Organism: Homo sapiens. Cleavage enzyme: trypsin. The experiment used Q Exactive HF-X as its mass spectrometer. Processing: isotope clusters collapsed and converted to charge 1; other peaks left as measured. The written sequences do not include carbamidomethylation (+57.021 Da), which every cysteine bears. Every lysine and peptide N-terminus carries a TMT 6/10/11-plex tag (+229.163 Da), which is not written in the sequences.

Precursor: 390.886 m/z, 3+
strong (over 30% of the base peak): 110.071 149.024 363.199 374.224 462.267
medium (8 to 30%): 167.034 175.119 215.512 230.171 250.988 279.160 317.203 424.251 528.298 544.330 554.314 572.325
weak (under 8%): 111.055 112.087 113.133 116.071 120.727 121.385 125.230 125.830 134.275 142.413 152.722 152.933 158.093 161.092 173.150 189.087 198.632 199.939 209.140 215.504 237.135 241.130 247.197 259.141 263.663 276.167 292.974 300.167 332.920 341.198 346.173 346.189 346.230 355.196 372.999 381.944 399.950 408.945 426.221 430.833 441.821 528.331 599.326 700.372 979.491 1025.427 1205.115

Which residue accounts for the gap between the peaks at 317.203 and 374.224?
It works out to 57.021, which fits glycine (G) (residue mass 57.021).

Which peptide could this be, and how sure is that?
SGPTHVSTR
Assignment confidence: confident

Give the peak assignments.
[(175.119, "y1"), (276.167, "y2"), (363.199, "y3"), (462.267, "y4"), (599.326, "y5"), (300.167, "y5²⁺"), (700.372, "y6"), (317.203, "b1"), (374.224, "b2"), (572.325, "b4"), (355.196, "b5²⁺"), (158.093, "y1-NH3"), (259.141, "y2-NH3"), (346.173, "y3-NH3"), (554.314, "b4-H2O"), (346.189, "b5-H2O²⁺"), (346.230, "a2"), (544.330, "a4"), (161.092, "internal ST-CO"), (189.087, "internal ST"), (209.140, "internal HV-CO"), (237.135, "internal HV"), (110.071, "imm. H"), (112.087, "imm. R-NH3"), (230.171, "intact tag")]

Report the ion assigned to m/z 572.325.
Assignment for m/z 572.325: b4, i.e. the first 4 residues (SGPT), charge 1+.

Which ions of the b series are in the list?
b1, b2, b4 and b5.